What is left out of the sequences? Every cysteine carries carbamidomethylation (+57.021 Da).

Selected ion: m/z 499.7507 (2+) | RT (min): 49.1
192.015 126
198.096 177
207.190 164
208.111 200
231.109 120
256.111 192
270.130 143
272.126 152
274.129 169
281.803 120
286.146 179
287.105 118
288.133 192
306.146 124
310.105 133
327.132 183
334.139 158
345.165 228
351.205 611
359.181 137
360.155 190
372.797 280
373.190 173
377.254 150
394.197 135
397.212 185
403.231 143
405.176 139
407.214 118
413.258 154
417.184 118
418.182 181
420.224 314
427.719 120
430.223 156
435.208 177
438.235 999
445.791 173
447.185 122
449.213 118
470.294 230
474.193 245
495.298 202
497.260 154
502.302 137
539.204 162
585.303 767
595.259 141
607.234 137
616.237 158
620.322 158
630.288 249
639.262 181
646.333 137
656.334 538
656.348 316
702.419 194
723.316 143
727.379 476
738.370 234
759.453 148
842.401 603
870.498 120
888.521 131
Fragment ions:
b3 272.13
internal-AFS-H2O 288.13
internal-AFS 306.15
y3 351.21
internal-DAAF 405.18
y4-H2O 420.22
y4 438.24
y5 585.30
b7-H2O 630.29
y6 656.33
y7 727.38
y8 842.40
First choice: GVDAAFSFGK [secure]
Calculated mass: 997.4869 Da
Precursor error: -0.0 ppm
Share of listed intensity explained: 38%
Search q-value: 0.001
Stretches of unproven order: G1-V2, F8-K10

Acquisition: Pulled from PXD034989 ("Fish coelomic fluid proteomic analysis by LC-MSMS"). Cleavage enzyme: trypsin. The peptides were measured on timsTOF Pro.